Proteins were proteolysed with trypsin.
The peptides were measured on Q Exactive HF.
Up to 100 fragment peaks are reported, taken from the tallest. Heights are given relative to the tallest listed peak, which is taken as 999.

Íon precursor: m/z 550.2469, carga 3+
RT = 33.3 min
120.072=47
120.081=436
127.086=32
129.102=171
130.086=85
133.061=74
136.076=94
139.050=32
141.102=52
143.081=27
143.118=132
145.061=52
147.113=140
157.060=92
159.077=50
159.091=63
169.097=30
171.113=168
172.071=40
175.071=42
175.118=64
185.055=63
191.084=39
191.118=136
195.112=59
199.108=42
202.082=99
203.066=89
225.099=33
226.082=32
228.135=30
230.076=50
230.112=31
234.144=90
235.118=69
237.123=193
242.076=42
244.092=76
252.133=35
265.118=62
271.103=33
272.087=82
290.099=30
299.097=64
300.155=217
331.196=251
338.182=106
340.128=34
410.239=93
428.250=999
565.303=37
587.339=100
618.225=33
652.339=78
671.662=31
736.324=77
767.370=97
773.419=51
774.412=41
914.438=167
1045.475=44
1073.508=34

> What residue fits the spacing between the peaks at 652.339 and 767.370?
A residue mass of 115.027, that of aspartate (D), matches the observed gap of 115.031.

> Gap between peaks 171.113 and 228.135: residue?
The step is 57.022; glycine (G) has residue mass 57.021 and matches it.

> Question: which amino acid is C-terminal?
Lysine [K].

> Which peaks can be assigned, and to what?
147.113 -> y1 +K, 234.144 -> y2 +S, 331.196 -> y3 +P, 428.250 -> y4 +P, 565.303 -> y5 +H, 652.339 -> y6 +S, 767.370 -> y7 +D, 914.438 -> y8 +F, 1045.475 -> y9 +M, 171.113 -> b2 +LG, 228.135 -> b3 +G, 129.102 -> y1-H2O, 130.086 -> y1-NH3, 410.239 -> y4-H2O, 143.118 -> a2, 145.061 -> GS internal, 157.060 -> SS-H2O internal, 175.071 -> SS internal, 185.055 -> SD-H2O internal, 195.112 -> PP internal, 202.082 -> GGS internal, 203.066 -> SD internal, 225.099 -> SH internal, 235.118 -> HP internal, 272.087 -> SDS-H2O internal, 290.099 -> SDS internal, 340.128 -> DSH internal, 120.081 -> imm(F)

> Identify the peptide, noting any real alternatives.
* LGGSDSSMFDSHPPSK - 0.99

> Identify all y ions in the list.
y1, y2, y3, y4, y5, y6, y7, y8 and y9.

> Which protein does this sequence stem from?
Peptidase (PMI3613, B4EX12, Proteus mirabilis), residues 220 to 235.